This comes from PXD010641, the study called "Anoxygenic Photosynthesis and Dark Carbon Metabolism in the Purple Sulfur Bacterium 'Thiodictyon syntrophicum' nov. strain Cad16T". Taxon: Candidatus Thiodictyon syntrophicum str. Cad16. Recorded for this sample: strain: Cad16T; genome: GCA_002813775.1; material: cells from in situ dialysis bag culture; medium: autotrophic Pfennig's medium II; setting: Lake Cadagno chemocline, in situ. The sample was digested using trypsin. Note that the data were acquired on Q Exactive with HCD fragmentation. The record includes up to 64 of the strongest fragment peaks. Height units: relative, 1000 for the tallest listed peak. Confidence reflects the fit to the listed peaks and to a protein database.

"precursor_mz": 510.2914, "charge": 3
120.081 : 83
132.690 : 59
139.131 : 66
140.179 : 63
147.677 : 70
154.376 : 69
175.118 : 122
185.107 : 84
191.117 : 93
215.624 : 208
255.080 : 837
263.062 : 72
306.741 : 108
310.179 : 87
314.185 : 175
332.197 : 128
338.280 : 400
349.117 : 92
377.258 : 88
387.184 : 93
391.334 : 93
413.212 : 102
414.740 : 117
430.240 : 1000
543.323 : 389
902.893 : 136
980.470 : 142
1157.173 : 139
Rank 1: AFIM[Oxidation]PLSPILPASR
Estimated confidence: 90%
PTMs: oxidation on M4
Formula: C71H117N17O18S
Theoretical neutral mass: 1527.8483 Da
Precursor mass error: +2.6 ppm
Cleavages seen: 4 of 13
Source protein: Photosynthetic reaction center cytochrome c subunit (THSYN_31135, A0A2K8UIL7)
Organism: Candidatus Thiodictyon
Neutral mass: 1527.852 Da
Order taken from the database: A1-I3, M4-I9, P11-S13
Peaks accounted for:
  430.24 y(4)
  543.32 y(5)
  215.62 y(4)++
  314.19 b(3)-H2O
  332.20 b(3)
  175.12 y(1)
  413.21 y(4)-NH3
  191.12 a(2)
  120.08 F immonium